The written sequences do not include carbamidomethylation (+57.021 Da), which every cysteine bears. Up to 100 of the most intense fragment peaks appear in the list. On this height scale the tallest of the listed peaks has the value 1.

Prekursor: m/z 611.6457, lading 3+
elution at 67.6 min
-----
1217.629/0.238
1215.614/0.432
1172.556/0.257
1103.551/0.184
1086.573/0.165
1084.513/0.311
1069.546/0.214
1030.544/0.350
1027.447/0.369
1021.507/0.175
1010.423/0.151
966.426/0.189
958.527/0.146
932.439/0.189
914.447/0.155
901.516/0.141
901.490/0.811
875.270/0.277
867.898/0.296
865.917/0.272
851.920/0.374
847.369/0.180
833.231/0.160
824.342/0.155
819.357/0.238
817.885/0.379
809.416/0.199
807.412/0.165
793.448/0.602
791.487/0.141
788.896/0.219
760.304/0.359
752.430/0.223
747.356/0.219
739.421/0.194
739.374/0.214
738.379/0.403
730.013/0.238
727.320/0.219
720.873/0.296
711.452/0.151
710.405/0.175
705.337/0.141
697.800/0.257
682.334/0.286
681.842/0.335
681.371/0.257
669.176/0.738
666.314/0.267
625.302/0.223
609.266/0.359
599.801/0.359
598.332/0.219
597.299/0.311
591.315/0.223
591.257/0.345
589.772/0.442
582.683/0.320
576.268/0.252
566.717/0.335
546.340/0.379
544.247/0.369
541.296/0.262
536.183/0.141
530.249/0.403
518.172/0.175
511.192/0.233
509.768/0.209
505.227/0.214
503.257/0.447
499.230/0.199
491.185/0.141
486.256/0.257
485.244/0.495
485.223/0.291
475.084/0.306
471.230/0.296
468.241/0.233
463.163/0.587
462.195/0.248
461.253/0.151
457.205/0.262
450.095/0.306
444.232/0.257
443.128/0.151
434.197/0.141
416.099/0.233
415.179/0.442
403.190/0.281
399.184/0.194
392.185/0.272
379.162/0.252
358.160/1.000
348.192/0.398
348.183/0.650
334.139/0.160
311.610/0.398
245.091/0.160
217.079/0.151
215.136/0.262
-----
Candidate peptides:
1) IDELFEGQFGVIHSNK, high
Modifications: none | Molecular formula: C83H125N21O26 | Theoretical neutral mass: 1831.9105 Da | Precursor mass error: +2.6 ppm | Species: Flavobacterium johnsoniae | Neutral mass: 1831.915 Da | Order taken from the database: I1-E3, G7-Q8, F9-V11, S14-K16
Peak assignments:
y(3) +SNK: 348.192
y(4) +H: 485.244
y(5) +I: 598.332
y(8) +FGV: 901.490
y(10) +GQ: 1086.573
y(11) +E: 1215.614
y(12)++ +F: 681.842
y(13)++ +L: 738.379
b(3) +IDE: 358.160
b(6) +LFE: 747.356
b(8) +GQ: 932.439
y(10)-NH3: 1069.546
y(11)-NH3++: 599.801
y(15)-NH3++: 851.920

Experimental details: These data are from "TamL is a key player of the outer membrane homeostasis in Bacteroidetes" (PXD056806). Species sampled: Flavobacterium johnsoniae. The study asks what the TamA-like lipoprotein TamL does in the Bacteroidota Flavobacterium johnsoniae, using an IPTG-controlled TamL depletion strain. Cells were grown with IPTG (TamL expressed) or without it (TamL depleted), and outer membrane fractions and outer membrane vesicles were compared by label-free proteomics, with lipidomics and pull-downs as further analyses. Sample conditions: medium: CYE medium. Digestion: trypsin. Measurements were performed with timsTOF Pro as the instrument.